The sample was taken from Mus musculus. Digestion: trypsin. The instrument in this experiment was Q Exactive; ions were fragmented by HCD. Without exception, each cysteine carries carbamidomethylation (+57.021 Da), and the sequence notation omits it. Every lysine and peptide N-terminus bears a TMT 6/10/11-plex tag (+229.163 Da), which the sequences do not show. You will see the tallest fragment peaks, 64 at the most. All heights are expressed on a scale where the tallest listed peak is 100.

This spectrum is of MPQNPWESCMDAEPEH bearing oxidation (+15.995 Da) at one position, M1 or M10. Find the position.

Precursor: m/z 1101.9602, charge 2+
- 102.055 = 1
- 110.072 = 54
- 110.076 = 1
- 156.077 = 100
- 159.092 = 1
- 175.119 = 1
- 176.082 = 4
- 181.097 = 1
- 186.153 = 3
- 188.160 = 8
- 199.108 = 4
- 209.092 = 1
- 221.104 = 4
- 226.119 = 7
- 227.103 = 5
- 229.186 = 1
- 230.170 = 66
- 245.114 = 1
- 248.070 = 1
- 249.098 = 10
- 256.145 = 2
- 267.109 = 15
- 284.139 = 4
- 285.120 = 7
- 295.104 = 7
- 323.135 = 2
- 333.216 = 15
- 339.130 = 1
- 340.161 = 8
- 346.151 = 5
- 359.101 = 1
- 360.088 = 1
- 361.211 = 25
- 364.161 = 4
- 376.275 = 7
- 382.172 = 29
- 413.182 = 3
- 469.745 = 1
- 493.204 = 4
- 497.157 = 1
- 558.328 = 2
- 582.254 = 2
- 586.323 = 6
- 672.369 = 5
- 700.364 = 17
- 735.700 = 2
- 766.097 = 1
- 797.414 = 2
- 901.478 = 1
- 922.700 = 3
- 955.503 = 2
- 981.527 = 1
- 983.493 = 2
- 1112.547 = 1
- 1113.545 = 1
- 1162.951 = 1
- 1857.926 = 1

MPQNPWESCM[+15.9949]DAEPEH, modified at M10. b1 at 361.211, b3 at 586.323 and b4 at 700.364 can be explained by M10 but not by M1.

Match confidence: near certain
Annotated peaks:
  156.077 y1
  230.170 intact tag
  110.072 imm(H)
  382.172 y3
  361.211 b1
  700.364 b4
  333.216 a1
  267.109 y2-H2O
  340.161 internal-PQN
  226.119 internal-PQ
  285.120 y2
  586.323 b3
  227.103 internal-EP
  672.369 a4
  493.204 y4-H2O
  364.161 y3-H2O
  284.139 internal-PW
  199.108 internal-EP-CO
  413.182 internal-PWE
  256.145 internal-PW-CO
  582.254 y5
  955.503 a6
  983.493 b6
  797.414 b5
  558.328 a3
  209.092 internal-EP-H2O
  102.055 imm(E)
  248.070 internal-SC
  1113.545 b7 13C
  159.092 imm(W)
  1112.547 b7